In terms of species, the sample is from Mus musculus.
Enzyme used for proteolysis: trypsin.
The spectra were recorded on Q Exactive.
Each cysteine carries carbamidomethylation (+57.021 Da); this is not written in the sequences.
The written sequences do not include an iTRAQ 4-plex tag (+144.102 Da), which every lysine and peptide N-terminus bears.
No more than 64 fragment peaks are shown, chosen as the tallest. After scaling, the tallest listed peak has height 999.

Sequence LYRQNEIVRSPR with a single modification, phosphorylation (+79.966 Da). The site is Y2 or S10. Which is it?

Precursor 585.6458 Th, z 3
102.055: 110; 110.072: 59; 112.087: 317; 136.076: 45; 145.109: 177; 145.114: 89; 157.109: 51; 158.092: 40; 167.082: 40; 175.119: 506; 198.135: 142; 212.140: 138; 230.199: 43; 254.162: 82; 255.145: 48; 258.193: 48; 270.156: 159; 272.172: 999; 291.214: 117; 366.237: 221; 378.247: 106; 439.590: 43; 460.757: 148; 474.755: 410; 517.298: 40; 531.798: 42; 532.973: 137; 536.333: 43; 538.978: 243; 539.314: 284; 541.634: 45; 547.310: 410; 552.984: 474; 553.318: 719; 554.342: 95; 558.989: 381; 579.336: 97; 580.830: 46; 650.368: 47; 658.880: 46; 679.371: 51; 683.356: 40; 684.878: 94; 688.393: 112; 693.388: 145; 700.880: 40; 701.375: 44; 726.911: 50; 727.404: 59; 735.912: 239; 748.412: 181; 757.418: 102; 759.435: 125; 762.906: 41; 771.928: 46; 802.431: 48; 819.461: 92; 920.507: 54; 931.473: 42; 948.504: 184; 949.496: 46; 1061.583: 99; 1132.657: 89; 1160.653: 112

The answer is S10, corresponding to LYRQNEIVRS(+79.97)PR. S10 accounts for b6 2+ at 474.755, b6 at 948.504 and b8 at 1160.653, which Y2 cannot do.

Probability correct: 99%
Marked peaks: 102.055 = Imm-E, 112.087 = Imm-R-NH3, 136.076 = Imm-Y, 145.109 = intact tag, 157.109 = y1-H2O, 158.092 = y1-NH3, 175.119 = y1, 230.199 = a1, 254.162 = y2-H2O, 255.145 = y2-NH3, 258.193 = b1, 272.172 = y2, 474.755 = b6 2+, 552.984 = parent-H3PO4 3+, 553.318 = parent-H3PO4 3+ isotope, 580.830 = b8 2+, 650.368 = b9-NH3 2+, 658.880 = b9 2+, 688.393 = b4-NH3, 693.388 = b10-H3PO4 2+, 802.431 = b5-NH3, 819.461 = b5, 920.507 = a6, 931.473 = b6-NH3, 948.504 = b6, 1061.583 = b7, 1132.657 = a8, 1160.653 = b8